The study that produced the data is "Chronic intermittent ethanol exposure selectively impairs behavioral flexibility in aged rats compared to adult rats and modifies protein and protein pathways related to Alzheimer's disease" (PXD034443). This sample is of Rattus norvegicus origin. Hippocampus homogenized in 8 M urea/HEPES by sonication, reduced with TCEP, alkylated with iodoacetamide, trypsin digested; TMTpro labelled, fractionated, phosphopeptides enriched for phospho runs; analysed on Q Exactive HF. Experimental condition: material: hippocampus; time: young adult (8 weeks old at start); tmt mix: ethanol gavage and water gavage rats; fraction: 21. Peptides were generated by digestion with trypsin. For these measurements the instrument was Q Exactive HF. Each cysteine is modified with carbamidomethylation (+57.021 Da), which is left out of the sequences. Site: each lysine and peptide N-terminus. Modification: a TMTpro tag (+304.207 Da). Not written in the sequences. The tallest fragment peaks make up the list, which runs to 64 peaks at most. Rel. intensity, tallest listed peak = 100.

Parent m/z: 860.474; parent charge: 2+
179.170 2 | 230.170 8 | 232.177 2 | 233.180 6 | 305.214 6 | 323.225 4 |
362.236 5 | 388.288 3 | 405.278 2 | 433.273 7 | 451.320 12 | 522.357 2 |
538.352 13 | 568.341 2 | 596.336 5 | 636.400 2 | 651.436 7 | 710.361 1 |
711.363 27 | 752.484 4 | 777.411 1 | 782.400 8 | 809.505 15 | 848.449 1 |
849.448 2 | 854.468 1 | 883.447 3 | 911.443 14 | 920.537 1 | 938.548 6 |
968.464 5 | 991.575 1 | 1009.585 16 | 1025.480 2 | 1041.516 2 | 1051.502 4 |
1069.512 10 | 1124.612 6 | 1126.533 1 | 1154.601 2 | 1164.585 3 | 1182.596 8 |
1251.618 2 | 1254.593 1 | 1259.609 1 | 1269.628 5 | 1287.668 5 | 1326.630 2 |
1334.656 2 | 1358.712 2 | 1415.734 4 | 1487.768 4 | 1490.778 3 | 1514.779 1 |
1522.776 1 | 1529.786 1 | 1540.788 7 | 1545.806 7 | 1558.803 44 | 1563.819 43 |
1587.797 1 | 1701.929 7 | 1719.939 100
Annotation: {"451.32": "y1", "538.35": "y2", "651.44": "y3", "752.48": "y4", "809.51": "y5", "938.55": "y6", "1009.59": "y7", "1124.61": "y8", "1287.67": "y9", "1358.71": "y10", "362.24": "b1", "433.27": "b2", "596.34": "b3", "711.36": "b4", "782.40": "b5", "911.44": "b6", "968.46": "b7", "1069.51": "b8", "1182.60": "b9", "1269.63": "b10", "920.54": "y6-H2O", "991.58": "y7-H2O", "1051.50": "b8-H2O", "1164.59": "b9-H2O", "1251.62": "b10-H2O", "405.28": "a2", "568.34": "a3", "883.45": "a6", "1041.52": "a8", "1154.60": "a9", "1719.94": "parent", "305.21": "cleaved tag"}
Interpretation: GAYDAQ(deam)GTLSK
P(correct): 99%
PTMs: deamidation on Q6
Elemental formula: C63[13C]14H124N14[15N]4O25
Calculated monoisotopic mass: 1718.9336 Da
Intensity explained: 65%
Source protein: Myelin basic protein (Mbp, P02688)
Position in protein: 167-177
Precursor neutral mass: 1718.933 Da